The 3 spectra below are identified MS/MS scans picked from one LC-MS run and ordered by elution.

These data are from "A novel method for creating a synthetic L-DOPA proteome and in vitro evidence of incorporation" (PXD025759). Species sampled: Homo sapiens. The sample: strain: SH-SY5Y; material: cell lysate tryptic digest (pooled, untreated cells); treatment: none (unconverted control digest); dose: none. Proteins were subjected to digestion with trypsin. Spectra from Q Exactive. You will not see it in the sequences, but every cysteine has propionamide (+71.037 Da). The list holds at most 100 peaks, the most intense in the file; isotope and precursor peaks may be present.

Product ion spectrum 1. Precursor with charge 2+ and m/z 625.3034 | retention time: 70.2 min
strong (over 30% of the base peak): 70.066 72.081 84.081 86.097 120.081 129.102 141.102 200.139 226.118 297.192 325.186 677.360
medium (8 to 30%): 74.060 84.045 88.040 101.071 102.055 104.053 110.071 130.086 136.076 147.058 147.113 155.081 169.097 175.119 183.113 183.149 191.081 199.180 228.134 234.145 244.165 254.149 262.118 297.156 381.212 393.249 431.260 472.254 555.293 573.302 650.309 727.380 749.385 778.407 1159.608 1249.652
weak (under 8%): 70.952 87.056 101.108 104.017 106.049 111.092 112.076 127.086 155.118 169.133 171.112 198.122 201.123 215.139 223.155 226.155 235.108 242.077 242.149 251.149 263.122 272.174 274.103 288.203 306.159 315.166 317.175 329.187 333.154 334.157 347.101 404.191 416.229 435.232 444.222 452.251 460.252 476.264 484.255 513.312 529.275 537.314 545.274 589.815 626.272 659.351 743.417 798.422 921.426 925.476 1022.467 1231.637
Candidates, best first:
1) NLTGDVCAVMR - firm, 99%
Monoisotopic mass: 1248.5955 Da
Precursor mass error: -2.6 ppm
Explained intensity: 23%
Bond coverage: 7 of 10
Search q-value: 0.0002
Taxon: Homo sapiens
Marked peaks: y1 at 175.119 | y2 at 306.159 | y4 at 476.264 | y5 at 650.309 | y6 at 749.385 | y8 at 921.426 | y9 at 1022.467 | b2 at 228.134 | a1 at 87.056 | a2 at 200.139 | internal-TGD at 274.103 | imm(V) at 72.081 | imm(T) at 74.060 | imm(L/I) at 86.097 | imm(D) at 88.040 | imm(M) at 104.053

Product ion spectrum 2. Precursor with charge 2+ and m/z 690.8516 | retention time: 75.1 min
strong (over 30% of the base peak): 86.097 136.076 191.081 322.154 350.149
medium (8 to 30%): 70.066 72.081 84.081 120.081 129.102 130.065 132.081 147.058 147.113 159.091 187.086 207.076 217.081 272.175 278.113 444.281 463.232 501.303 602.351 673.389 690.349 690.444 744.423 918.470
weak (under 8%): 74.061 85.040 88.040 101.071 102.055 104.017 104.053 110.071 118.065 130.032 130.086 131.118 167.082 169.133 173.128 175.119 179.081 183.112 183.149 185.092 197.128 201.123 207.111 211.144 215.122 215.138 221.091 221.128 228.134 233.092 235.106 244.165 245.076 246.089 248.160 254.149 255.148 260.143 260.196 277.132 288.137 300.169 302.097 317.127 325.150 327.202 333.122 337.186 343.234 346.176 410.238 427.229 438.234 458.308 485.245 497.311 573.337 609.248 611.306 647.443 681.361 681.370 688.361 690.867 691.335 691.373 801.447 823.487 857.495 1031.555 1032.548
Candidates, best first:
1) YWLCAATGPSIK - firm, 99%
Monoisotopic mass: 1379.6908 Da
Precursor mass error: -1.5 ppm
Explained intensity: 61%
Bond coverage: 9 of 11
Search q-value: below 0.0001
Taxon: Homo sapiens
Marked peaks: y1 at 147.113 | y2 at 260.196 | y4 at 444.281 | y5 at 501.303 | y6 at 602.351 | y7 at 673.389 | y8 at 744.423 | y9 at 918.470 | y10 at 1031.555 | b2 at 350.149 | b3 at 463.232 | y1-H2O at 129.102 | y1-NH3 at 130.086 | a2 at 322.154 | internal-PS-H2O at 167.082 | internal-SI-CO at 173.128 | internal-SI-H2O at 183.112 | internal-PS at 185.092 | internal-SI at 201.123 | internal-CA at 246.089 | internal-LC-CO at 260.143 | internal-WL-CO at 272.175 | internal-LC at 288.137 | internal-WL at 300.169 | internal-CAA at 317.127 | imm(P) at 70.066 | imm(T) at 74.061 | imm(K-NH3) at 84.081 | imm(L/I) at 86.097 | imm(Y) at 136.076 | imm(W) at 159.091

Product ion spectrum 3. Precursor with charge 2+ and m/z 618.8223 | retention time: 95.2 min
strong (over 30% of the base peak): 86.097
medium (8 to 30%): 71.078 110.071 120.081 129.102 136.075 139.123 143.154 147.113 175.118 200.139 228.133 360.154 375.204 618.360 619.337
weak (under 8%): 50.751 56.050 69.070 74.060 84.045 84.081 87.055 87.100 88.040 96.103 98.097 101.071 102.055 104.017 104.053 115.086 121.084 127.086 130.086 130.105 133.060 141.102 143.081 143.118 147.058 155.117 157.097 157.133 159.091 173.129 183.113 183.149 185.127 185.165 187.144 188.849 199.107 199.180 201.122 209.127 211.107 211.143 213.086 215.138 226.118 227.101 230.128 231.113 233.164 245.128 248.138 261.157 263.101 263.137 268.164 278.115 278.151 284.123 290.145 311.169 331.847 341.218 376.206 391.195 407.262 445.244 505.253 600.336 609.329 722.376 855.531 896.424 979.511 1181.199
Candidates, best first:
1) NLICAFLTDR - firm, 98%
Monoisotopic mass: 1235.6332 Da
Precursor mass error: -2.6 ppm
Explained intensity: 41%
Bond coverage: 6 of 9
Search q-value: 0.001
Marked peaks: y1 at 175.118 | y2 at 290.145 | y3 at 391.195 | y6 at 722.376 | y7 at 896.424 | y8^2 at 505.253 | b2 at 228.133 | b3 at 341.218 | b2-NH3 at 211.107 | a1 at 87.055 | a2 at 200.139 | internal-LT-CO at 187.144 | internal-LT at 215.138 | internal-FL-CO at 233.164 | internal-FL at 261.157 | imm(T) at 74.060 | imm(L/I) at 86.097 | imm(D) at 88.040 | imm(F) at 120.081 | imm(L/I)+i at 87.100 | imm(F)+i at 121.084